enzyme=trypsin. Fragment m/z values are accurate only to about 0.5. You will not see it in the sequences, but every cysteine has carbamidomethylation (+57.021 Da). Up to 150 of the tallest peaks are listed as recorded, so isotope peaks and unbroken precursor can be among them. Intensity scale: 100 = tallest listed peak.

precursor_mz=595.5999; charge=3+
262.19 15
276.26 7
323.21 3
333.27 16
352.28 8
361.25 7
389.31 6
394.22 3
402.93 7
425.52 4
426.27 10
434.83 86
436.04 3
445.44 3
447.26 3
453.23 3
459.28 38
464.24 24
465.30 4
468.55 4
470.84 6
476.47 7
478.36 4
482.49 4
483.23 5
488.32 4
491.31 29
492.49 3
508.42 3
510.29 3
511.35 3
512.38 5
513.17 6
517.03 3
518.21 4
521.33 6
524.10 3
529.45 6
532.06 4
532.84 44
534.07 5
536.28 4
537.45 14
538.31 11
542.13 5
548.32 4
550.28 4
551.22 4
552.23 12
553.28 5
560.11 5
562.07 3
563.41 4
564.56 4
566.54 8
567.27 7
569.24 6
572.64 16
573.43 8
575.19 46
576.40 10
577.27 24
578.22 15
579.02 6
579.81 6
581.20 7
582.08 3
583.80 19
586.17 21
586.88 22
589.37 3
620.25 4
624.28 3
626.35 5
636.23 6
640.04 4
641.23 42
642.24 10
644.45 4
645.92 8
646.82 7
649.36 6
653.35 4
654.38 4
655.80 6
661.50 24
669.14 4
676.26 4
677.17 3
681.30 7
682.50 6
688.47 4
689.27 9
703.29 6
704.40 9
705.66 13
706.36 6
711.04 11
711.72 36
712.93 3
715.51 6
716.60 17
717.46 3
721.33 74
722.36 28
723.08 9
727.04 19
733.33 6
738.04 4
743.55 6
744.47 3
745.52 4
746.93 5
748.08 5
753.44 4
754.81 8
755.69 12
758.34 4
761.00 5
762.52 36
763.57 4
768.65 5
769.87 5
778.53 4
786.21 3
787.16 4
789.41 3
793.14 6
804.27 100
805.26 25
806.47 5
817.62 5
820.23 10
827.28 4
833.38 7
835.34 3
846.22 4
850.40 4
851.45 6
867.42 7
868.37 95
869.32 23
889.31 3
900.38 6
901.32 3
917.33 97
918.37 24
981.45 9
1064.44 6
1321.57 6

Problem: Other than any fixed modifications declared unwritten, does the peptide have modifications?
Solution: No reportable modification.

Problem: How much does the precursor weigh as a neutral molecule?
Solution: 1783.778 Da = 3 × (m/z − 1.00728).

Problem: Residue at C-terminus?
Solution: K = lysine.

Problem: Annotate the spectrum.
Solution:
y2 262.19
y3 333.27
y4 464.24
y6 721.33
y7 868.37
y7 2+ 434.83
y8 981.45
y8 2+ 491.31
y9 2+ 572.64
b5 641.23
b6 804.27
b7 917.33
b7 2+ 459.28
b8 1064.44
b8 2+ 532.84
b10 1321.57
b10 2+ 661.50
b11 2+ 727.04
b12 2+ 762.52
b13 2+ 820.23
y5-H2O 575.19
y6-H2O 703.29
y4 13C 465.30
b5 13C 642.24
y6 13C 722.36
b6 13C 805.26
y7 13C 869.32
b7 13C 918.37

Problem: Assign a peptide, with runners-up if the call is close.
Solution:
  YQDAYYIFQEMADK: 99%

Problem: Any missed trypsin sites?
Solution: The peptide contains none.